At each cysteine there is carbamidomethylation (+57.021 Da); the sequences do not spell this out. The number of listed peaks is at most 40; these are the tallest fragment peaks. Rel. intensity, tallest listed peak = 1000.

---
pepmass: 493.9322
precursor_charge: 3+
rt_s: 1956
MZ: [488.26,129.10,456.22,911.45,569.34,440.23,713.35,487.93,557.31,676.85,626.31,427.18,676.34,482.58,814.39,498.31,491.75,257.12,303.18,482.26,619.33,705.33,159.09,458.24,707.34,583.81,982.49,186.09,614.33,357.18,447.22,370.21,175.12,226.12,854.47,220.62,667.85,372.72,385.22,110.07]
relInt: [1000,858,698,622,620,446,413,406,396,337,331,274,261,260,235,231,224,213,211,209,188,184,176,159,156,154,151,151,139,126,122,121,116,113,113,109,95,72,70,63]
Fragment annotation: 175.12 [y1 +R], 303.18 [y2 +Q], 440.23 [y3 +H], 220.62 [y3++], 626.31 [y4 +W], 713.35 [y5 +S], 357.18 [y5++], 814.39 [y6 +T], 911.45 [y7 +P], 456.22 [y7++], 982.49 [y8 +A], 491.75 [y8++], 583.81 [y10++ +AL], 619.33 [y11++ +A], 676.34 [y12++ +N], 385.22 [b4], 498.31 [b5 +L], 569.34 [b6 +A], 854.47 [b9 +PTS], 447.22 [y7-H2O++], 226.12 [b2-NH3], 487.93 [parent-H2O+++], 488.26 [parent-NH3+++], 186.09 [internal NA], 257.12 [internal NAA], 370.21 [internal NAAL], 110.07 [imm. H], 159.09 [imm. W], 676.85 [y12++ 13C]
Likeliest peptide: KNAALAPTSWHQR, probability 99%
Mods: none
Chemical formula: C65H102N22O18
Protein's organism: Homo sapiens
Measured neutral mass: 1478.775 Da
Residues whose order the peaks leave open: none

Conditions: Organism(s): Homo sapiens. Dissociation method: HCD.